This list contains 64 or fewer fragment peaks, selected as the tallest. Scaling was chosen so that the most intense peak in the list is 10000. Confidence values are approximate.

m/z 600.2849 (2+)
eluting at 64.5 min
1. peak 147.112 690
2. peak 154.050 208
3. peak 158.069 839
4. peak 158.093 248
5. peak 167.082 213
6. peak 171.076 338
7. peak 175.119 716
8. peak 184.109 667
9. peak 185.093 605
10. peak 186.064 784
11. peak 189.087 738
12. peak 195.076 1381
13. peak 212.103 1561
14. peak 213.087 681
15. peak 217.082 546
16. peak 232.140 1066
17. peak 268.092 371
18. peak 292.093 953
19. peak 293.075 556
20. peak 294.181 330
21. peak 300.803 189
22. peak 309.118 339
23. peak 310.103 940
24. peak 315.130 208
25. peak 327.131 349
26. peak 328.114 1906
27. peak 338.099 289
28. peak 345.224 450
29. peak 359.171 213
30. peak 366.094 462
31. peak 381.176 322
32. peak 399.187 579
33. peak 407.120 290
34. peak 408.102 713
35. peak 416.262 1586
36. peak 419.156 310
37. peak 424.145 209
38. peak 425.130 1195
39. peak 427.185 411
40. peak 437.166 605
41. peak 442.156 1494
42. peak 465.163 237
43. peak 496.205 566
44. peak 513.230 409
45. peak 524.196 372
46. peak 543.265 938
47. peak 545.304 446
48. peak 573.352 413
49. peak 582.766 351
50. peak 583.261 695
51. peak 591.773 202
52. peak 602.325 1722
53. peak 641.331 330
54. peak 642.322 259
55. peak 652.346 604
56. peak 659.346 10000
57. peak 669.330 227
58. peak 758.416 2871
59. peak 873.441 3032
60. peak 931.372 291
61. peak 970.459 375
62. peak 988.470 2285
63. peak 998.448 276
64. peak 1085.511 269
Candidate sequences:
- NPDDVGGEALGR, near certain
Mods: none
Elemental formula: C48H78N16O20
Matched intensity: 72%
Backbone bonds with an ion: 11 of 11
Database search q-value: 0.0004
Precursor neutral mass: 1198.555 Da
Residues the ladder does not order: none
Matched peaks: 175.119 [y1]; 232.140 [y2]; 345.224 [y3]; 416.262 [y4]; 545.304 [y5]; 602.325 [y6]; 659.346 [y7]; 758.416 [y8]; 873.441 [y9]; 988.470 [y10]; 543.265 [y11++]; 212.103 [b2]; 327.131 [b3]; 442.156 [b4]; 158.093 [y1-NH3]; 641.331 [y7-H2O]; 642.322 [y7-NH3]; 970.459 [y10-H2O]; 195.076 [b2-NH3]; 309.118 [b3-H2O]; 310.103 [b3-NH3]; 424.145 [b4-H2O]; 425.130 [b4-NH3]; 524.196 [b5-NH3]; 184.109 [a2]; 591.773 [precursor-NH3++]; 185.093 [int PD-CO]; 213.087 [int PD]; 315.130 [int GGEA]; 328.114 [int PDD]; 427.185 [int PDDV]

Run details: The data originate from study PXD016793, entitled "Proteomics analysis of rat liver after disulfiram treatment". Sample species: Rattus norvegicus. Experimental condition: strain: Sprague-Dawley; material: liver; treatment: none (standard diet alone); dose: 0 mg/kg body weight; medium: standard diet; time: 12 weeks. Proteins were subjected to digestion with trypsin. Acquisition details: instrument Q Exactive, fragmentation HCD.